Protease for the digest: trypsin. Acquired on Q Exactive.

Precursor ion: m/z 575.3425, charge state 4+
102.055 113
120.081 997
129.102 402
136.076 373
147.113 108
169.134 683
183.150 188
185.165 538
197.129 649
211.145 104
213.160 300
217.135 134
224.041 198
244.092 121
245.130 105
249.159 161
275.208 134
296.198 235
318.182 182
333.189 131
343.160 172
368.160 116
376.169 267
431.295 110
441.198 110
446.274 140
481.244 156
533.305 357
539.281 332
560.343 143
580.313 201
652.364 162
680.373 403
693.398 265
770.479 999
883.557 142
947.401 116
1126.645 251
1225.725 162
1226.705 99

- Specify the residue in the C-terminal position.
  That is lysine (K).

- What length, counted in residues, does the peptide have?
  Peptide length = 21 residues.

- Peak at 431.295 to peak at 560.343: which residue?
  Subtraction gives 129.048, which matches the residue mass of glutamate (E) (129.043).

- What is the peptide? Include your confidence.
  LVIYGFLAPVVNELPIEGVKK - firm

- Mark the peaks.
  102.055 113 imm E
120.081 997 imm F
129.102 402 y1-18
136.076 373 imm Y
147.113 108 y1
169.134 683 internal PV-28
183.150 188 internal LP-28
185.165 538 a2
197.129 649 internal PV
211.145 104 internal LP
213.160 300 b2
217.135 134 n/a
224.041 198 n/a
244.092 121 internal NE
245.130 105 n/a
249.159 161 n/a
275.208 134 y2
296.198 235 internal PVV
318.182 182 internal GFL
333.189 131 n/a
343.160 172 internal VNE
368.160 116 internal YGF
376.169 267 n/a
431.295 110 y4
441.198 110 n/a
446.274 140 n/a
481.244 156 internal IYGF
533.305 357 n/a
539.281 332 internal PVVNE
560.343 143 y5
580.313 201 n/a
652.364 162 internal PVVNEL
680.373 403 n/a
693.398 265 b6
770.479 999 y7
883.557 142 y8
947.401 116 n/a
1126.645 251 y10
1225.725 162 y11
1226.705 99 n/a

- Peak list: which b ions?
  b2 and b6.

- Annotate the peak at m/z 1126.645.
  m/z 1126.645: y10, the last 10 residues (NELPIEGVKK), charge 1+.

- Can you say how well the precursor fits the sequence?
  Using the theoretical m/z of 575.3422, one obtains an error of +0.4 ppm.

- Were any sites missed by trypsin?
  The missed-cleavage count is 1, with no cut after K20.